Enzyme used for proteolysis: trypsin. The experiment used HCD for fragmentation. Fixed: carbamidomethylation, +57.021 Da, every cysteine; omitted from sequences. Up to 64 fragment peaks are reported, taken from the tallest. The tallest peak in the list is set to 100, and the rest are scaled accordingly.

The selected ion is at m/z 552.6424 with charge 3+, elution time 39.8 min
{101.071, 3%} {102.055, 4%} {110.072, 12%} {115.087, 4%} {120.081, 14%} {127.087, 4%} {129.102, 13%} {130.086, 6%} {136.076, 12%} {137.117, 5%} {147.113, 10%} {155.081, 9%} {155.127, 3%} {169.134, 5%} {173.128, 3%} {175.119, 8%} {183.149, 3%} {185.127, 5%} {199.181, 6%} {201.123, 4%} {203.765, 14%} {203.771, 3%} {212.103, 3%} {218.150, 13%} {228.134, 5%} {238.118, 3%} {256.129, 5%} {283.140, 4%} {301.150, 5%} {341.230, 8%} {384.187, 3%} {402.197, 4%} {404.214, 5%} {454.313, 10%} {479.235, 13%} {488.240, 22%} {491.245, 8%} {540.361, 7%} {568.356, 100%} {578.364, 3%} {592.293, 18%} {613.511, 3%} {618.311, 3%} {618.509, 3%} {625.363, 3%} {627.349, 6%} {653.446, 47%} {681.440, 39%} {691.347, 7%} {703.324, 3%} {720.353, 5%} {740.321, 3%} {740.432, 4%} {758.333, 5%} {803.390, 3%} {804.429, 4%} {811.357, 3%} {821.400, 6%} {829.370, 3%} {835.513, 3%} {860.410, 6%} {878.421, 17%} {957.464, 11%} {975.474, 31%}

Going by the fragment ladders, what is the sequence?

The precursor is at m/z 552.6424, its charge is 3+, and its neutral mass is 1654.905 Da.

y ions in order from the C-terminus, measured from water plus a proton (19.018):
y1 147.113: +128.095 = K
y2 218.150: +71.037 = A
y? 404.214: +186.064 = tentatively W, or A + D, or E + G, order unknown
y? 491.245: +87.031 = S
y? 592.293: +101.048 = T
y? 720.353: +128.060 = Q
y? 821.400: +101.047 = T
y? 878.421: +57.021 = G
y? 975.474: +97.053 = P
Final y -> MH+: 680.44 = residues not identified by this step

b ladder, starting at 1.007 for a proton, read from the N-terminus:
b? 341.230: +340.223 = residues not identified by this step
b? 454.313: +113.083 = L/I
b? 568.356: +114.043 = N
b? 681.440: +113.084 = L/I
b? 835.513: +154.073 = tentatively G + P, order unknown

So far the sequence reads [340.223]LNLPGTQTS[186.064]AK, with masses in place of the unread parts. Mass does not tell L from I, so L stands for either.

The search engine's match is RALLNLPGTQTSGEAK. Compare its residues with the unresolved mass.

- RAL: calculated 340.222, observed 340.223
- GE: calculated 186.064, observed 186.064
Peptide mass: 1654.900 Da (calculated).

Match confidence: confident
Annotated peaks: 101.071 [Q immonium] | 102.055 [E immonium] | 127.087 [internal PG-CO] | 129.102 [y(1)-H2O] | 130.086 [y(1)-NH3] | 147.113 [y(1)] | 155.081 [internal PG] | 185.127 [internal AL] | 201.123 [y(2)-NH3] | 218.150 [y(2)] | 228.134 [internal LN] | 238.118 [internal PGT-H2O] | 256.129 [internal PGT] | 341.230 [b(3)] | 384.187 [internal PGTQ] | 402.197 [y(8)-H2O++] | 404.214 [y(4)] | 454.313 [b(4)] | 479.235 [y(10)-H2O++] | 488.240 [y(10)++] | 491.245 [y(5)] | 540.361 [a(5)] | 568.356 [b(5)] | 592.293 [y(6)] | 653.446 [a(6)] | 681.440 [b(6)] | 703.324 [y(7)-NH3] | 720.353 [y(7)] | 803.390 [y(8)-H2O] | 821.400 [y(8)] | 835.513 [b(8)] | 860.410 [y(9)-H2O] | 878.421 [y(9)] | 957.464 [y(10)-H2O] | 975.474 [y(10)]